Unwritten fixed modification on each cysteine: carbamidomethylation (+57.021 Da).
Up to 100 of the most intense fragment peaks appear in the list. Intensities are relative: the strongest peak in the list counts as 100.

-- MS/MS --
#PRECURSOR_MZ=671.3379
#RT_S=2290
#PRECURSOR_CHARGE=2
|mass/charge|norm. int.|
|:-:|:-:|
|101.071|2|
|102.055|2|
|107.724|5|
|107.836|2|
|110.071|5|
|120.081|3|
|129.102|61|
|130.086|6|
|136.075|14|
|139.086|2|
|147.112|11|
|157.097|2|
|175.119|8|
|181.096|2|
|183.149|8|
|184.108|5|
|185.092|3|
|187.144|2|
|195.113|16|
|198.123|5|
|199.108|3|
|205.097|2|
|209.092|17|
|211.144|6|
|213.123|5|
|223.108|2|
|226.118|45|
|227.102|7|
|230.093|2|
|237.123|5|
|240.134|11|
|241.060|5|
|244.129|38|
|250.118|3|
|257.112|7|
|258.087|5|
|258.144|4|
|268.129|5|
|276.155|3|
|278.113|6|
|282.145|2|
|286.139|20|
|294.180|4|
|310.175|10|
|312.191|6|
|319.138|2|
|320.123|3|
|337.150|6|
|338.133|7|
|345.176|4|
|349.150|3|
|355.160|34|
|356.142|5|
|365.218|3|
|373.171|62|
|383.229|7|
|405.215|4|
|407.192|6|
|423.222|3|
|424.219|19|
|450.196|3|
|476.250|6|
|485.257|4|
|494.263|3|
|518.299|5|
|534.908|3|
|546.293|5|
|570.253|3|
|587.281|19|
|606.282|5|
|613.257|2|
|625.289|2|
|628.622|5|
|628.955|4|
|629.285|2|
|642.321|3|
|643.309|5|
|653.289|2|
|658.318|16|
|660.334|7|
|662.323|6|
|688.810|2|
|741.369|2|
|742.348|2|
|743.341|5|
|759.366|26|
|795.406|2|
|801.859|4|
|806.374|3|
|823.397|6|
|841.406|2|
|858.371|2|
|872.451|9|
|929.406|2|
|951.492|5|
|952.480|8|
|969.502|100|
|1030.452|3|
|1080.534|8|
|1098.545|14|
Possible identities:
- DKEPLTAYNYK - 0.99
PTMs: none | Molecular formula: C61H92N14O20 | Calculated monoisotopic mass: 1340.6612 Da | Backbone bonds with an ion: 9 of 10
Explained peaks: 102.055 (imm E), 129.102 (y(1)-H2O), 130.086 (y(1)-NH3), 136.075 (imm Y), 147.112 (y(1)), 183.149 (internal-PL-CO), 211.144 (internal-PL), 226.118 (b(2)-H2O), 227.102 (b(2)-NH3), 240.134 (internal-KE-H2O), 244.129 (b(2)), 250.118 (internal-YN-CO), 258.144 (internal-KE), 278.113 (internal-YN), 294.180 (internal-PLT-H2O), 310.175 (y(2)), 312.191 (internal-PLT), 345.176 (a(3)), 349.150 (internal-AYN), 355.160 (b(3)-H2O), 356.142 (b(3)-NH3), 373.171 (b(3)), 383.229 (internal-PLTA), 407.192 (y(3)-NH3), 424.219 (y(3)), 450.196 (internal-TAYN), 476.250 (y(8)-H2O++), 485.257 (y(8)++), 546.293 (internal-PLTAY), 570.253 (y(4)-NH3), 587.281 (y(4)), 658.318 (y(5)), 660.334 (internal-PLTAYN), 759.366 (y(6)), 872.451 (y(7)), 951.492 (y(8)-H2O), 952.480 (y(8)-NH3), 969.502 (y(8)), 1080.534 (y(9)-H2O), 1098.545 (y(9))

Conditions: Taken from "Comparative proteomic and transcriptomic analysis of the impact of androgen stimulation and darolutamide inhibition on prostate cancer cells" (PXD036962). Sample origin: Homo sapiens. Conditions of this sample: strain: VCaP; material: prostate cancer cell line. Digestion: trypsin. The measurements used Q Exactive Plus as the mass spectrometer and HCD for fragmentation.